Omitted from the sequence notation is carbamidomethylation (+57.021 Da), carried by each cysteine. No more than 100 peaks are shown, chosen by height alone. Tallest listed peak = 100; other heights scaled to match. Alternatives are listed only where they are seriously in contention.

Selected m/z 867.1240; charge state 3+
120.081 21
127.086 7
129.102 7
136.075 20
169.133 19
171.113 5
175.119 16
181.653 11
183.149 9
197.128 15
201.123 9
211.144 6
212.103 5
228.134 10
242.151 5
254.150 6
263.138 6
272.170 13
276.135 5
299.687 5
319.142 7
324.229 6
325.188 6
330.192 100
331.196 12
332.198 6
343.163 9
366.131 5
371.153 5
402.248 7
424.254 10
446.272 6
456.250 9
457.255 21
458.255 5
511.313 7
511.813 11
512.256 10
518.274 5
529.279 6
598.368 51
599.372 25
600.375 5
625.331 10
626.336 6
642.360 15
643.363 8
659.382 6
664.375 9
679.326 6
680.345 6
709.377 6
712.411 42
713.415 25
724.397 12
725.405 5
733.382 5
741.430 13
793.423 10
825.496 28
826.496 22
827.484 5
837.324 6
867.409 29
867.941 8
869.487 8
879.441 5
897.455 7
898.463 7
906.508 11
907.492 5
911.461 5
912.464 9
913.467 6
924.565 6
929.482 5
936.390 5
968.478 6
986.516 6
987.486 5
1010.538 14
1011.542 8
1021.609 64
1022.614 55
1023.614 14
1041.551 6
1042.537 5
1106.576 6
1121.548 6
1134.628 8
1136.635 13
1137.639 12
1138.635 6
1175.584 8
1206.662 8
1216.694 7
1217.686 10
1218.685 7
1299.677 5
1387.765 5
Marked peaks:
| m/z | ion |
|---|---|
| 175.119 | y1 |
| 446.272 | y4 |
| 664.375 | y6 |
| 793.423 | y7 |
| 906.508 | y8 |
| 1134.628 | y10 |
| 201.123 | b2 |
| 897.455 | b8 |
| 1010.538 | b9 |
| 733.382 | b14^2 |
| 968.478 | b18^2 |
| 254.150 | b3-H2O |
| 879.441 | b8-H2O |
| 120.081 | immonium F |
| 898.463 | b8 iso1 |
| 1011.542 | b9 iso1 |
First choice: LSALHQW[Trp->Kynurenin]GLPESAALDLEFASIAR 35%

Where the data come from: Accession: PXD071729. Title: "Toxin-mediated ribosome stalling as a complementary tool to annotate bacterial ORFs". Sample source (organism): Mycobacterium tuberculosis H37Rv. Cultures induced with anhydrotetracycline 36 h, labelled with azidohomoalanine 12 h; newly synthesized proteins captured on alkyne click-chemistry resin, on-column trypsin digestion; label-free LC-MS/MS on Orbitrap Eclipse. Digestion was done with trypsin. Instrument used: Orbitrap Eclipse.